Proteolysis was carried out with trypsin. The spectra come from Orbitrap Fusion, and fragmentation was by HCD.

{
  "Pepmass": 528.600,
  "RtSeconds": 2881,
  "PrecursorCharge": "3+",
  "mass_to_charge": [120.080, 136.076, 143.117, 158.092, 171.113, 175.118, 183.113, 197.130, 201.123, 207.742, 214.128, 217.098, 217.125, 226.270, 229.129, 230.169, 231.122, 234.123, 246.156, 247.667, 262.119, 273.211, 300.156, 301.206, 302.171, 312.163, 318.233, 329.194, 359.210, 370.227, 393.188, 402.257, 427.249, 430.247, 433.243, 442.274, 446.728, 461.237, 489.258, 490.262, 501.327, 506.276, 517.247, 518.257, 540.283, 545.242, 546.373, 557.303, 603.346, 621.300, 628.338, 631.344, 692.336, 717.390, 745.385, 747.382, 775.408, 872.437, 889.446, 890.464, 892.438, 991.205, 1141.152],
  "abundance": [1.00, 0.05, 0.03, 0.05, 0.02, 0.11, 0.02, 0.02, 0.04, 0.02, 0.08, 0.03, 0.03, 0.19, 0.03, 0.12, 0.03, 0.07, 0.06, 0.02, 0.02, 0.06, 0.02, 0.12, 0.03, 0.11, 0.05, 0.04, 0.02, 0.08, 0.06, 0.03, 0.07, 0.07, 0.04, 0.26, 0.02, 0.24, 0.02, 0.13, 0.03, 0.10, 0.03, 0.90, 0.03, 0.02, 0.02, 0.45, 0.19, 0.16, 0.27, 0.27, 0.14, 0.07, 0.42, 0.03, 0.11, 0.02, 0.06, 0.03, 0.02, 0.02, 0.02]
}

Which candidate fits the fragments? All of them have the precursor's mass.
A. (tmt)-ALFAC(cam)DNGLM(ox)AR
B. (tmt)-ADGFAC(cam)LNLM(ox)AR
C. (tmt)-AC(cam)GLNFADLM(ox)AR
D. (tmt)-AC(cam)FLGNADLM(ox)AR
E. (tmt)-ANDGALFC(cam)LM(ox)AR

C: (tmt)-AC(cam)GLNFADLM(ox)AR.

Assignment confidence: 0.99
Explained peaks:
120.080 imm. F
143.117 int GL-CO
158.092 y1-NH3
171.113 int GL
175.118 y1
229.129 y2-NH3
230.169 cleaved tag
234.123 int NF-CO
246.156 y2
262.119 int NF
273.211 a1
300.156 int ADL
301.206 b1
329.194 y3-CH4SO
393.188 y3
433.243 a2
442.274 y4-CH4SO
461.237 b2
490.262 a3
506.276 y4
518.257 b3
557.303 y5-CH4SO
603.346 a4
621.300 y5
628.338 y6-CH4SO
631.344 b4
692.336 y6
717.390 a5
745.385 b5
775.408 y7-CH4SO
889.446 y8-CH4SO
892.438 b6